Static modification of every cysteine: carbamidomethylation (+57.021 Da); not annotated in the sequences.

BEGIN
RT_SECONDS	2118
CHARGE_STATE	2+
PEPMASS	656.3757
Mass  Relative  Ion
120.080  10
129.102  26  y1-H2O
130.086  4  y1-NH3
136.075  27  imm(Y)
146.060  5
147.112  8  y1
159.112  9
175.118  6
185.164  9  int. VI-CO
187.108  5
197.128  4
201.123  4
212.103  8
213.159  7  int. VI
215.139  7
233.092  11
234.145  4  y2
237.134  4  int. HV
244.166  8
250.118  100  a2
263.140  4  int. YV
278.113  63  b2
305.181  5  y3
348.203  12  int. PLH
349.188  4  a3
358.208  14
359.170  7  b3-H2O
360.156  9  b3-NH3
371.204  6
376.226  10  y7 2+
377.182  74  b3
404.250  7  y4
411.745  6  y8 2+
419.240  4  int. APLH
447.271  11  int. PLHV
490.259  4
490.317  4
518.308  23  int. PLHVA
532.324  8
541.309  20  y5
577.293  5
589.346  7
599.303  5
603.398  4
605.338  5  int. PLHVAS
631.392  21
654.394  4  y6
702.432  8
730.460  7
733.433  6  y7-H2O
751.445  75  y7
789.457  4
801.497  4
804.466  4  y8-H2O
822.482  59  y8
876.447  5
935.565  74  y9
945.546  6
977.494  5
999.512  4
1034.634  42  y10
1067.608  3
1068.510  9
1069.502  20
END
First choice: NYVIAPLHVASK (99%)
Elemental formula: C61H98N16O16; Monoisotopic mass: 1310.7347 Da; Error: +1.7 ppm; Bond coverage: 10 of 11; Neutral mass: 1310.737 Da

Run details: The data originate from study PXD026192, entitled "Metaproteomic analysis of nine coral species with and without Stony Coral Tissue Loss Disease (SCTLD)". Recorded for this sample: organism: Dichocoenia stokesii; material: coral nubbin (tissue with skeleton). Protease: trypsin. Instrument of acquisition: Orbitrap Fusion Lumos.